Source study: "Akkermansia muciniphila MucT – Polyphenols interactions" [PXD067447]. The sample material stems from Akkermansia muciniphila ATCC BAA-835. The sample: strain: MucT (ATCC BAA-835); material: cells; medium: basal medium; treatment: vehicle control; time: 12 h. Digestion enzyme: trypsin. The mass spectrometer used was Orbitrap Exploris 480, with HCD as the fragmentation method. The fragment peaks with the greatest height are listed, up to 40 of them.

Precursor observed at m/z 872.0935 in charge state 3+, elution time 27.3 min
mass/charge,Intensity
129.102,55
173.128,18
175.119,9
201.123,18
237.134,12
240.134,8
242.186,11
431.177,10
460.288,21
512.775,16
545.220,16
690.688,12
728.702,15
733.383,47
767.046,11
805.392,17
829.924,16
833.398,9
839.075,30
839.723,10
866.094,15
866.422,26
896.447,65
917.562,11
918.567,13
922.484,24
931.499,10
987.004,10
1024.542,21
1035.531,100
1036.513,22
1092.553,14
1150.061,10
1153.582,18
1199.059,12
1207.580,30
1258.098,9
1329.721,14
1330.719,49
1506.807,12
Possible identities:
* VTDDNPEGKYQTLEKYGTDLTAR (99%)
Chemical formula: C112H176N30O42
Calculated monoisotopic mass: 2613.2558 Da
Cleavages seen: 14 of 22
From protein: Chaperone protein ClpB (clpB, B2UQD4)
Location: 148-170
Explained peaks:
175.119: y1
460.288: y4
733.383: y7
896.447: y8
1024.542: y9
512.775: y9^2
1153.582: y10
829.924: y14^2
922.484: y16^2
987.004: y17^2
1035.531: y18^2
1092.553: y19^2
1150.061: y20^2
767.046: y20^3
1207.580: y21^2
805.392: y21^3
1258.098: y22^2
839.075: y22^3
201.123: b2
431.177: b4
545.220: b5
1199.059: y21-NH3^2
173.128: a2
866.094: p-H2O^3
866.422: p-NH3^3